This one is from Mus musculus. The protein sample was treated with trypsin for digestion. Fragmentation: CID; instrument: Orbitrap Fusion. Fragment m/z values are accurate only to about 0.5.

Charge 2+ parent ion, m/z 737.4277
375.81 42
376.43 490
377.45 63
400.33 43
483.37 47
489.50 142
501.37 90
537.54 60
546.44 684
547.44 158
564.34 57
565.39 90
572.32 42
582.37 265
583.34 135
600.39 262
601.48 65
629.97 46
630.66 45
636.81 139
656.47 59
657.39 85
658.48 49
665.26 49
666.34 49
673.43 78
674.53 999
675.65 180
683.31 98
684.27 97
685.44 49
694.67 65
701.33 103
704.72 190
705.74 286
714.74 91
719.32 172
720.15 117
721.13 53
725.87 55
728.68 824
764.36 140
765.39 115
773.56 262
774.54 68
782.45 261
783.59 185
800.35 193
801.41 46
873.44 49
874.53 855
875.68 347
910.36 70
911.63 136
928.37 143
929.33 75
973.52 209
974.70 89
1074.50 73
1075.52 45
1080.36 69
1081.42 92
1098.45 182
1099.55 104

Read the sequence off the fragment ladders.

Given a precursor m/z of 737.4277 and a charge of 2+, the neutral mass equals 1472.841 Da.

With water plus a proton (19.018) as the starting point, the y ladder from the C-terminus reads:
y1 376.43: +357.41 = K(+229.16)
y2 489.50: +113.07 = L/I
y3 546.44: +56.94 = G
y4 674.53: +128.09 = Q
y5 773.56: +99.03 = V
y6 874.53: +100.97 = T
y7 973.52: +98.99 = V
MH+ minus the last y ion: 500.33 = a gap, not read here

We read the b series from the N-terminus, starting from a proton (1.007):
b? 400.33: +399.32 = a gap, not read here
b? 501.37: +101.04 = T
b? 600.39: +99.02 = V
b? 701.33: +100.94 = T
b? 800.35: +99.02 = V
b? 928.37: +128.02 = Q
b? 1098.45: +170.08 = a gap that may be A + V, or G + L/I (this step gives no order)
Beyond the last b ion, up to the whole peptide (MH+, less water): 357.39 = K(+229.16)

These singly charged ions give only part of the sequence: [399.32 Da]TVTVQGLK(tmt). Any L could be I.

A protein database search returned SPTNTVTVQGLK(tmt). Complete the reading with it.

399.32 Da is SPTN, whose residues add up to 399.175.
Whole peptide: calculated 1472.840 Da, measured 1472.841.

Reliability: 0.99
Peaks accounted for: [(376.43, "y1"), (377.45, "y1 M+1"), (400.33, "b4"), (483.37, "b5-H2O"), (489.50, "y2"), (501.37, "b5"), (546.44, "y3"), (547.44, "y3 M+1"), (572.32, "a6"), (582.37, "b6-H2O"), (600.39, "b6"), (601.48, "b6 M+1"), (656.47, "y4-H2O"), (657.39, "y4-NH3"), (673.43, "a7"), (674.53, "y4"), (675.65, "y4 M+1"), (683.31, "b7-H2O"), (701.33, "b7"), (728.68, "prec-H2O^2"), (773.56, "y5"), (774.54, "y5 M+1"), (782.45, "b8-H2O"), (800.35, "b8"), (801.41, "b8 M+1"), (874.53, "y6"), (875.68, "y6 M+1"), (910.36, "b9-H2O"), (911.63, "b9-NH3"), (928.37, "b9"), (929.33, "b9 M+1"), (973.52, "y7"), (974.70, "y7 M+1"), (1098.45, "b11"), (1099.55, "b11 M+1")]